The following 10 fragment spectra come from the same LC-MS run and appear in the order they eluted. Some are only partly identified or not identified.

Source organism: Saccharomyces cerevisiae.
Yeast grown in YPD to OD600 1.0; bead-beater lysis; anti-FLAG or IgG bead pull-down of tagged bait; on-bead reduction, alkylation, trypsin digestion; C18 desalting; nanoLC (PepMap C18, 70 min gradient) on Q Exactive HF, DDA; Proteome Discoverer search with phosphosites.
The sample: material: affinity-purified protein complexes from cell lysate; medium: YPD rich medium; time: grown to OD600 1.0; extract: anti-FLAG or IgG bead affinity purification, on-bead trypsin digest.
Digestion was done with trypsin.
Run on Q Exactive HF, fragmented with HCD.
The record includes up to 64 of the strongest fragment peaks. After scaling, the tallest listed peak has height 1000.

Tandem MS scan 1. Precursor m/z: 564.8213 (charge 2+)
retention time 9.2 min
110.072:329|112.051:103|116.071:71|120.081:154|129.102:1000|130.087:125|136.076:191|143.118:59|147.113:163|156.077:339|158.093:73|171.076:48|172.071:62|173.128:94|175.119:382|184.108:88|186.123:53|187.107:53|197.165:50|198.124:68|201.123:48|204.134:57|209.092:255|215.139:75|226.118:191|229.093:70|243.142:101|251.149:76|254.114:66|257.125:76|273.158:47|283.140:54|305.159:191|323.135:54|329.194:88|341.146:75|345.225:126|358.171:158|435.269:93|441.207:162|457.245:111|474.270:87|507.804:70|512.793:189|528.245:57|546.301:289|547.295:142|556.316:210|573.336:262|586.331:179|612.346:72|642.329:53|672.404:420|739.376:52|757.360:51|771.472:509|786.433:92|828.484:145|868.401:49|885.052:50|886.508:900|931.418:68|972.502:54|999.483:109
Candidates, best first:
- NKDVVVEGLR [secure]
Modified residues: none
Precursor mass error: -1.6 ppm
Explained intensity: 38%
Measured neutral mass: 1127.628 Da
Peak identities:
- 175.12: y1
- 345.23: y3
- 474.27: y4
- 573.34: y5
- 672.40: y6
- 771.47: y7
- 886.51: y8
- 507.80: y9++
- 243.14: b2
- 358.17: b3
- 457.25: b4
- 556.32: b5
- 158.09: y1-NH3
- 226.12: b2-NH3
- 341.15: b3-NH3

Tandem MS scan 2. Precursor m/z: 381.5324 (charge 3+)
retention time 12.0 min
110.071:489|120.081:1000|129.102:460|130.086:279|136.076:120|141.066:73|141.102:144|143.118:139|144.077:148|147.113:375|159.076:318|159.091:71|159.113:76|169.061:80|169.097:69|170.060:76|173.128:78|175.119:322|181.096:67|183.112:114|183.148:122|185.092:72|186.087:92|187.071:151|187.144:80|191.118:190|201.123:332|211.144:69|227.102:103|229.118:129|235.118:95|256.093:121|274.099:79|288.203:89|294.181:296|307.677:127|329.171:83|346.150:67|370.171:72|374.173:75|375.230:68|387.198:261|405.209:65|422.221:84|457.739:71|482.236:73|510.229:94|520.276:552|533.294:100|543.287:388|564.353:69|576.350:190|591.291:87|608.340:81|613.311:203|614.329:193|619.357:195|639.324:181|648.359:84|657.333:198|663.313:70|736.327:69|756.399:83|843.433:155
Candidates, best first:
- IDASVHPEFK [secure]
Modified residues: none
Precursor mass error: -1.2 ppm
Explained intensity: 53%
Measured neutral mass: 1141.575 Da
Peak identities:
- 147.11: y1
- 294.18: y2
- 520.28: y4
- 657.33: y5
- 329.17: y5++
- 756.40: y6
- 843.43: y7
- 422.22: y7++
- 457.74: y8++
- 229.12: b2
- 129.10: y1-H2O
- 130.09: y1-NH3
- 405.21: y3-H2O
- 639.32: y5-H2O
- 201.12: a2
- 141.07: int. AS-H2O
- 159.08: int. AS
- 187.07: int. DA
- 227.10: int. PE
- 235.12: int. HP
- 374.17: int. PEF
- 110.07: H immonium
- 120.08: F immonium

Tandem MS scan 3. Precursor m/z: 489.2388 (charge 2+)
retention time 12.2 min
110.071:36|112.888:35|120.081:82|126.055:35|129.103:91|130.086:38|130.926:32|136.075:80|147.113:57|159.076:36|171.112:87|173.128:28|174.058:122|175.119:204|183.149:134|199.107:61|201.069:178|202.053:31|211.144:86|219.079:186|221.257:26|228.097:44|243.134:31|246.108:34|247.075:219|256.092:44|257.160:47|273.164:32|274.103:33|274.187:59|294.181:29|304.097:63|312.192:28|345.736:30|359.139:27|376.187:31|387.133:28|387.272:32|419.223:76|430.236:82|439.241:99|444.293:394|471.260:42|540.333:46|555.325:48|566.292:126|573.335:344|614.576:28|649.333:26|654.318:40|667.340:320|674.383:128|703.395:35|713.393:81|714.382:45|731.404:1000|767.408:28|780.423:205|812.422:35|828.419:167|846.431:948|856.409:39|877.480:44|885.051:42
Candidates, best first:
- MDGTEGLVR [secure]
Modified residues: none
Precursor mass error: -1.8 ppm
Explained intensity: 60%
Measured neutral mass: 976.463 Da
Peak identities:
- 175.12: y1
- 274.19: y2
- 387.27: y3
- 444.29: y4
- 573.34: y5
- 674.38: y6
- 731.40: y7
- 846.43: y8
- 247.08: b2
- 304.10: b3
- 257.16: y2-NH3
- 555.33: y5-H2O
- 713.39: y7-H2O
- 714.38: y7-NH3
- 828.42: y8-H2O
- 387.13: b4-H2O
- 219.08: a2
- 159.08: int. GT
- 171.11: int. GL
- 256.09: int. DGT-H2O
- 274.10: int. DGT

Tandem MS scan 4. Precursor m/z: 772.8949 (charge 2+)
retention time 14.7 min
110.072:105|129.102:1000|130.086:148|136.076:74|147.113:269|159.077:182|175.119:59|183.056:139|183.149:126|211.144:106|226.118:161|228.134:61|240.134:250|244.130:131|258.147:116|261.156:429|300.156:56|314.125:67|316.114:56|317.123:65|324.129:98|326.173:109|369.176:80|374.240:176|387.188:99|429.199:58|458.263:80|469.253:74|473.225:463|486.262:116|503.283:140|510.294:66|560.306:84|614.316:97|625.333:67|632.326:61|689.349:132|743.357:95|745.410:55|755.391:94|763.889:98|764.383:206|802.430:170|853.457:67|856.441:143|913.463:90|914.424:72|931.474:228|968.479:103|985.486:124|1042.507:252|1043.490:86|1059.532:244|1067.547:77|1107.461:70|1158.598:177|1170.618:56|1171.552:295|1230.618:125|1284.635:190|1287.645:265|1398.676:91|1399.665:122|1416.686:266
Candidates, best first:
- VKEEGQELEELNK [favoured]
- KVEEGQELEELNK [outside chance]
These differ by one swap of neighbours.
Measured neutral mass: 1543.775 Da
Peak identities for the first candidate:
- 147.11: y1
- 261.16: y2
- 374.24: y3
- 503.28: y4
- 632.33: y5
- 745.41: y6
- 1059.53: y9
- 486.26: b4
- 913.46: b8
- 1042.51: b9
- 1171.55: b10
- 1284.64: b11
- 1398.68: b12
- 129.10: y1-H2O
- 130.09: y1-NH3
- 244.13: y2-NH3
- 614.32: y5-H2O
- 856.44: y7-H2O
- 985.49: y8-NH3
- 211.14: b2-NH3
- 458.26: a4
- 763.89: p-H2O++
- 764.38: p-NH3++
- 316.11: int. EEG
- 369.18: int. KEE-H2O
- 387.19: int. KEE

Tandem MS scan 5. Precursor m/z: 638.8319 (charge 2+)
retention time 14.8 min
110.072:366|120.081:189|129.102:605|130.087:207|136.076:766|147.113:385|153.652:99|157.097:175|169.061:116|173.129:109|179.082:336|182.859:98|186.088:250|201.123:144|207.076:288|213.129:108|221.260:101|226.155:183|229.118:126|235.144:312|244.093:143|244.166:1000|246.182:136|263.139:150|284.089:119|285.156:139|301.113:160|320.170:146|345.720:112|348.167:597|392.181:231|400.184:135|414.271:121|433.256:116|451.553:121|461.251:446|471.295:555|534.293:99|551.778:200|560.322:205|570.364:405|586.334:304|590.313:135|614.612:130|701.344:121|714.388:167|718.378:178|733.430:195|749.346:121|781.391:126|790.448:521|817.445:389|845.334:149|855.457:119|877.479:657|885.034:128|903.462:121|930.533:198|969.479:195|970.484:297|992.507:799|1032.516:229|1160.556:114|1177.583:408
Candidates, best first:
- VGQDSGYVGGLPK [secure]
Modified residues: none
Precursor mass error: +2.6 ppm
Explained intensity: 53%
Measured neutral mass: 1275.649 Da
Peak identities:
- 147.11: y1
- 244.17: y2
- 414.27: y4
- 471.30: y5
- 570.36: y6
- 733.43: y7
- 790.45: y8
- 877.48: y9
- 992.51: y10
- 1177.58: y12
- 157.10: b2
- 285.16: b3
- 400.18: b4
- 130.09: y1-NH3
- 226.16: y2-H2O
- 551.78: y11-H2O++
- 1160.56: y12-NH3
- 129.10: a2
- 186.09: int. GQ
- 235.14: int. YV-CO
- 244.09: int. QD
- 263.14: int. YV
- 301.11: int. GQD
- 136.08: Y immonium

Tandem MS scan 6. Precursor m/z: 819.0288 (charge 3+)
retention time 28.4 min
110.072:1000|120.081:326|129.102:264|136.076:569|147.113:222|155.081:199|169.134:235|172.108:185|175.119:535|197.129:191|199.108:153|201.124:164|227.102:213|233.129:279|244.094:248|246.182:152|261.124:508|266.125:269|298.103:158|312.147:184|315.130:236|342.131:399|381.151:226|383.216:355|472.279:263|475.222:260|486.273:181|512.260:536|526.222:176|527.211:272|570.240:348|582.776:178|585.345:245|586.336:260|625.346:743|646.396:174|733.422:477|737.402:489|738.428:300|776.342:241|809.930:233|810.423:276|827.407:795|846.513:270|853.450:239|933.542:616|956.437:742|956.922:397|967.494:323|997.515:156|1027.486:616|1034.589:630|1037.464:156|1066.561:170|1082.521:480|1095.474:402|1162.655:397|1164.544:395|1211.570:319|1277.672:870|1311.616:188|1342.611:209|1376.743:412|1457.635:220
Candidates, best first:
- QADQTPEDLDMEDNDIIEAHR [secure]
Modified residues: none
Precursor mass error: +1.7 ppm
Explained intensity: 33%
Measured neutral mass: 2454.065 Da
Peak identities:
- 175.12: y1
- 383.22: y3
- 512.26: y4
- 625.35: y5
- 738.43: y6
- 853.45: y7
- 967.49: y8
- 1082.52: y9
- 1211.57: y10
- 1342.61: y11
- 1457.64: y12
- 776.34: y20+++
- 315.13: b3
- 298.10: b3-NH3
- 526.22: b5-H2O
- 527.21: b5-NH3
- 172.11: a2
- 342.13: int. PED
- 570.24: int. PEDLD
- 110.07: H immonium

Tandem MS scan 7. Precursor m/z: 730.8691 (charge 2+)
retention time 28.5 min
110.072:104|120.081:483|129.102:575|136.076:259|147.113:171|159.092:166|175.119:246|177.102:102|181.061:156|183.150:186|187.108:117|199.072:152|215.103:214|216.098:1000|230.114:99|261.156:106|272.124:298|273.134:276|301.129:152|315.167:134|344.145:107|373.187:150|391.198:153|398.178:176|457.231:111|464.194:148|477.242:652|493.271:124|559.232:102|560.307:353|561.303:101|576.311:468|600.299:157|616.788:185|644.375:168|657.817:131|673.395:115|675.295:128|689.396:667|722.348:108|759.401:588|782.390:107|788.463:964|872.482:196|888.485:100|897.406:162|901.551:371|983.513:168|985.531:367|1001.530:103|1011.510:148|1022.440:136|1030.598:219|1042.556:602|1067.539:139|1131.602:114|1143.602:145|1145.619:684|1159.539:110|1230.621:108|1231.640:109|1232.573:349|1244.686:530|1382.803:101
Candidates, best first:
- VDGFGPTNIGELNK [secure]
Modified residues: none
Precursor mass error: -4.8 ppm
Explained intensity: 23%
Measured neutral mass: 1459.724 Da
Peak identities:
- 147.11: y1
- 261.16: y2
- 560.31: y5
- 673.40: y6
- 888.49: y8
- 985.53: y9
- 493.27: y9++
- 1042.56: y10
- 215.10: b2
- 272.12: b3
- 129.10: y1-H2O
- 187.11: a2
- 120.08: F immonium

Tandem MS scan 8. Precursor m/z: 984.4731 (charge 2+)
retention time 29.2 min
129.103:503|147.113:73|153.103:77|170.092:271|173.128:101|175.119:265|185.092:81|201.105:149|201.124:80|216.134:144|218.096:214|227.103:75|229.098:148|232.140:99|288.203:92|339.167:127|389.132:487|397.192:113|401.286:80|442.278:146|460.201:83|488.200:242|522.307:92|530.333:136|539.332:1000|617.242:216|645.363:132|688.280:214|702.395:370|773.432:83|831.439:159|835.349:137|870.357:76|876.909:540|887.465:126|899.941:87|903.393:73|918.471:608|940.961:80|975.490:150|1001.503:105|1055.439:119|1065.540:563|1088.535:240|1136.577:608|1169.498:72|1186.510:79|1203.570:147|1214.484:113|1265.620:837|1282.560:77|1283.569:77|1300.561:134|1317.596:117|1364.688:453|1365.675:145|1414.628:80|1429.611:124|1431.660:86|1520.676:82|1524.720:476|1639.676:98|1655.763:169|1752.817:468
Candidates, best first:
- SKPMC[+57.0215]VEAFSEYPPLGR [secure]
Modified residues: carbamidomethylation on C5
Precursor mass error: +1.8 ppm
Explained intensity: 62%
Measured neutral mass: 1966.932 Da
Peak identities:
- 175.12: y1
- 232.14: y2
- 442.28: y4
- 539.33: y5
- 702.40: y6
- 831.44: y7
- 918.47: y8
- 1065.54: y9
- 1136.58: y10
- 1265.62: y11
- 1364.69: y12
- 1524.72: y13
- 1655.76: y14
- 1752.82: y15
- 876.91: y15++
- 940.96: y16++
- 216.13: b2
- 1429.61: b12
- 522.31: y5-NH3
- 389.13: int. PMC[+57.0215]
- 488.20: int. PMC[+57.0215]V
- 617.24: int. PMC[+57.0215]VE
- 688.28: int. PMC[+57.0215]VEA

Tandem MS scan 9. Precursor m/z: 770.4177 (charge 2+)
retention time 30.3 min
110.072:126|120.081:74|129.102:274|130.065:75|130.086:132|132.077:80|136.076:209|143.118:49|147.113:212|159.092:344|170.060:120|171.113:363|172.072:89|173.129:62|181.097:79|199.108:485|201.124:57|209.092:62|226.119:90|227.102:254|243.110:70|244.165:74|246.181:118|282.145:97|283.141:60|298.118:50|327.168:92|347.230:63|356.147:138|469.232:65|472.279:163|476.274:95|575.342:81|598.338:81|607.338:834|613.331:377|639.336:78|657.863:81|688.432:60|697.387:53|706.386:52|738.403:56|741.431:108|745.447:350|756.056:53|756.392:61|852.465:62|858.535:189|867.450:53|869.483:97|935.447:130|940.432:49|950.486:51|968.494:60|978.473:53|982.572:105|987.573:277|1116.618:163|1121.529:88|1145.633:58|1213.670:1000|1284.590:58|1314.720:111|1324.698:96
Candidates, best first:
- GAPTPEELGLVETVK [secure]
Modified residues: none
Precursor mass error: +1.1 ppm
Explained intensity: 65%
Measured neutral mass: 1538.821 Da
Peak identities:
- 147.11: y1
- 246.18: y2
- 347.23: y3
- 476.27: y4
- 575.34: y5
- 688.43: y6
- 745.45: y7
- 858.54: y8
- 987.57: y9
- 1116.62: y10
- 1213.67: y11
- 607.34: y11++
- 1314.72: y12
- 657.86: y12++
- 706.39: y13++
- 226.12: b3
- 327.17: b4
- 129.10: y1-H2O
- 130.09: y1-NH3
- 598.34: y11-H2O++
- 697.39: y13-H2O++
- 143.12: int. LG-CO
- 171.11: int. LG
- 173.13: int. TV-CO
- 181.10: int. PT-H2O
- 199.11: int. PT
- 201.12: int. TV
- 209.09: int. PE-H2O
- 227.10: int. PE
- 356.15: int. PEE
- 469.23: int. PEEL
- 639.34: int. PEELGL

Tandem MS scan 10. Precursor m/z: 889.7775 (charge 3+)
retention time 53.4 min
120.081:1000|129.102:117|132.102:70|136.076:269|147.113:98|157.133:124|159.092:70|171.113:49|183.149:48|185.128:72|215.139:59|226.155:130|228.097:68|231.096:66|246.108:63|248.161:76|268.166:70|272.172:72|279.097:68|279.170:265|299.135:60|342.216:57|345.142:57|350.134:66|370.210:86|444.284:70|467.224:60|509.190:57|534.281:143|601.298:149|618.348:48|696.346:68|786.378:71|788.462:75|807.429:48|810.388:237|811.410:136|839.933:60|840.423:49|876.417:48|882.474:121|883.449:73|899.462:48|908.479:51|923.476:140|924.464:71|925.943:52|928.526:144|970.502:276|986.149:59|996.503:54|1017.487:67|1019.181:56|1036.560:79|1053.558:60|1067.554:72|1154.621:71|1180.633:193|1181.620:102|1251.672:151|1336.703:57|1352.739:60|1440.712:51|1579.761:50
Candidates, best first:
- ALGGAPKPDYPIATQDTLTEYDAFL [probable]
Modified residues: none
Precursor mass error: -0.3 ppm
Explained intensity: 56%
Measured neutral mass: 2666.311 Da
Peak identities:
- 132.10: y1
- 279.17: y2
- 185.13: b2
- 370.21: b5
- 807.43: b9
- 970.50: b10
- 1067.55: b11
- 534.28: b11++
- 1180.63: b12
- 1251.67: b13
- 1352.74: b14
- 839.93: b17-H2O++
- 840.42: b17-NH3++
- 157.13: a2
- 342.22: a5
- 171.11: int. LG
- 215.14: int. TL
- 226.16: int. PK
- 231.10: int. TE
- 279.10: int. DY
- 345.14: int. TQD
- 350.13: int. YDA
- 509.19: int. TEYD
- 601.30: int. PKPDY
- 120.08: F immonium
- 136.08: Y immonium